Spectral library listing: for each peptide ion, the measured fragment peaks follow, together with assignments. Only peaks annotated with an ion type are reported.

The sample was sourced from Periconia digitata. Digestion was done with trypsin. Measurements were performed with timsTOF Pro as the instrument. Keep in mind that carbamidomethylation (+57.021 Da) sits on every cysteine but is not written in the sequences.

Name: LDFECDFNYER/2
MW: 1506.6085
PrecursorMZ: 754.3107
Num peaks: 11
564.23 45 y4-NH3
581.27 231 y4
640.25 87 y9^2
728.33 155 y5
826.33 58 y6-NH3
843.35 156 y6
1003.39 520 y7
1132.43 237 y8
1279.49 90 y9
1394.52 147 y10
1507.60 999 prec
Posterior probability: 0.99

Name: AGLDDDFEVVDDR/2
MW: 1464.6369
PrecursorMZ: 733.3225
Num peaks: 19
290.14 56 y2
346.08 57 DDD internal
401.17 59 GLDD internal
405.17 310 y3
472.20 173 b5
504.24 585 y4
569.22 233 b6-H2O
587.23 377 b6
603.30 693 y5
716.28 149 b7-H2O
845.32 86 b8-H2O
863.34 164 b8
879.42 735 y7
994.44 718 y8
1061.47 87 b10
1109.47 847 y9
1224.49 999 y10
1337.57 266 y11
1394.59 287 y12
Posterior probability: 0.99